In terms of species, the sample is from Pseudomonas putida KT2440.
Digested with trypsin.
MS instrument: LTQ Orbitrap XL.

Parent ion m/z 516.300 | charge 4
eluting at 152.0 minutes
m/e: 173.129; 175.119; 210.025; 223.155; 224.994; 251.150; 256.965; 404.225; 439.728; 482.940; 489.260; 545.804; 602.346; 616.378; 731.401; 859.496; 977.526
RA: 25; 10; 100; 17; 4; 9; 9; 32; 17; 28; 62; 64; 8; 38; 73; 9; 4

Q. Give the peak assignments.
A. {"175.119": "y1", "223.155": "a2", "251.150": "b2", "404.225": "y3", "439.728": "b7 2+", "482.940": "b12 3+", "489.260": "b8 2+", "545.804": "b9 2+", "602.346": "b10 2+", "616.378": "y5", "731.401": "y6", "859.496": "y7"}

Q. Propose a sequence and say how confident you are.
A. HIQERDVVLLKDVLQTR
Confidence: very strong, 98%

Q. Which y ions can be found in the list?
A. y1, y3, y5, y6 and y7.

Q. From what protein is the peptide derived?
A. Pyridoxine 5'-phosphate synthase (pdxJ, Q88MY2), residues 55 to 71.

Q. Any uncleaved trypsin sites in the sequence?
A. 2 missed: after R5 and K11.